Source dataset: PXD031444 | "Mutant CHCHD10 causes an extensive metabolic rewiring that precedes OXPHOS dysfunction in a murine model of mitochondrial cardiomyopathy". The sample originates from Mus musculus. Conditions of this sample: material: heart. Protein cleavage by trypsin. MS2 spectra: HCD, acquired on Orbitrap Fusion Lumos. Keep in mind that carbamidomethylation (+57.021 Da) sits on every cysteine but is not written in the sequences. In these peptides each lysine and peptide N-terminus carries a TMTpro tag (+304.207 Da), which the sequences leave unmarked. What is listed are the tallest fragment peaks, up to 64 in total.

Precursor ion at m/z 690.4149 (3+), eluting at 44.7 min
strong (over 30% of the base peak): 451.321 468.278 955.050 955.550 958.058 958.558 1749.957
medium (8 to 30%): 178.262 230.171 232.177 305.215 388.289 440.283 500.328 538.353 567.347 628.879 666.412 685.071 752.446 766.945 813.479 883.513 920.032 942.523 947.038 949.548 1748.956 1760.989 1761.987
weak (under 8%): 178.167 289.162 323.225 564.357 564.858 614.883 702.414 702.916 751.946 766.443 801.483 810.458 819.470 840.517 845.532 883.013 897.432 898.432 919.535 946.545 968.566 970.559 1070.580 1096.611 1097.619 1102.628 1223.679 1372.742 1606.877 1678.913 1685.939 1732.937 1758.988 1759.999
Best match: YVKQEFQSK (0.99)
Theoretical neutral mass: 2068.2139 Da | Matched intensity: 31% | Protein: Titin (Ttn, A2ASS6) | Protein's organism: Mus musculus
Fragment annotation:
ion	m/z
cleaved tag	305.215
a1+	440.283
y1+	451.321
b1+	468.278
b3++	500.328
y2+	538.353
b4++	564.357
b4++ 13C	564.858
b2+	567.347
b5++	628.879
y3+	666.412
b6++	702.414
b6++ 13C	702.916
y7++	751.946
y7++ 13C	752.446
b7++	766.443
b7++ 13C	766.945
y8++	801.483
y4+	813.479
y5+	942.523
y6+	1070.580